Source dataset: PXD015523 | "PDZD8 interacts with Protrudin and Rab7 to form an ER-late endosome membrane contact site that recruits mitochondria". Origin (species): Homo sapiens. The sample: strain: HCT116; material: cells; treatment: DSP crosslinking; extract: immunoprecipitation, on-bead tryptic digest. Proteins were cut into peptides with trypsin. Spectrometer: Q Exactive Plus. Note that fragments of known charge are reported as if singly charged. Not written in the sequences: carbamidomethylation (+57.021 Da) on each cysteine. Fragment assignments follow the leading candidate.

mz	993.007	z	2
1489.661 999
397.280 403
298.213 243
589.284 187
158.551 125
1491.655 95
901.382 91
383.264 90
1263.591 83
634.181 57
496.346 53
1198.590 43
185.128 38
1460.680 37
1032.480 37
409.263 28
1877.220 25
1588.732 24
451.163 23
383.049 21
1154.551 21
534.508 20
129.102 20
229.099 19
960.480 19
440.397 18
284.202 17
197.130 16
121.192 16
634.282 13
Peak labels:
1588.73: y13
185.13: b2
284.20: b3
397.28: b4
129.10: y1-H2O
Putative peptide: IAVLASICVTQAFM[+15.9949]MWK
Certainty: 30%
Alternative assignments: IAVLASICVTQAFMM[+15.9949]WK 25%
Same sequence; the site is what is uncertain.
Measured neutral mass: 1983.999 Da